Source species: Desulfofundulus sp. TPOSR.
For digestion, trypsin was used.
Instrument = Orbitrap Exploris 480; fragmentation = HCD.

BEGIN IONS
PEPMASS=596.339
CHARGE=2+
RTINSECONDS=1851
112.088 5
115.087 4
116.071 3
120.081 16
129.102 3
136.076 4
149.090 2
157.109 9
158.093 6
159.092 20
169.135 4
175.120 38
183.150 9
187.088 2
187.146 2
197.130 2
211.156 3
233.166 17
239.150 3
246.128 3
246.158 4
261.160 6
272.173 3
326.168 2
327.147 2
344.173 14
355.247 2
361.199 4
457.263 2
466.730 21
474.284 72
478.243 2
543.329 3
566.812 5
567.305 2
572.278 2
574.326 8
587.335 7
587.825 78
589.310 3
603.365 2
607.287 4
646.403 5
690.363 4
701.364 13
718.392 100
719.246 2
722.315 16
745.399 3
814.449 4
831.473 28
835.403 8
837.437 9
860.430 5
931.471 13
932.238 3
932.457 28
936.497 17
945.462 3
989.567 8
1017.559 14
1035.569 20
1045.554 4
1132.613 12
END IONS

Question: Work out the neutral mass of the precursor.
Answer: 1190.663 Da, the result of (m/z minus 1.00728) times 2.

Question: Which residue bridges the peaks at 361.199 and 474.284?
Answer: The gap equals 113.085 and corresponds to leucine or isoleucine (L/I), which has a residue mass of 113.084.

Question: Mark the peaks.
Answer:
* 175.120 = y1
* 361.199 = y2
* 474.284 = y3
* 589.310 = y4
* 690.363 = y5
* 837.437 = y6
* 936.497 = y7
* 1035.569 = y8
* 355.247 = b3
* 603.365 = b5
* 718.392 = b6
* 831.473 = b7
* 1017.559 = b8
* 157.109 = y1-18
* 158.093 = y1-17
* 344.173 = y2-17
* 457.263 = y3-17
* 572.278 = y4-17
* 239.150 = b2-17
* 701.364 = b6-17
* 814.449 = b7-17
* 989.567 = a8
* 587.335 = parent-18^2+
* 587.825 = parent-17^2+
* 112.088 = imm(R-17)
* 120.081 = imm(F)
* 159.092 = imm(W)

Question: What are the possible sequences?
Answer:
1) RVVFTDIWR (99%)

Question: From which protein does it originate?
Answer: 1-(5-phosphoribosyl)-5-[(5-phosphoribosylamino)methylideneamino] imidazole-4-carboxamide isomerase (hisA, A0A6N7IXK7, Desulfofundulus thermobenzoicus), residues 162 to 170; the same sequence is also encoded elsewhere (other genes: 1).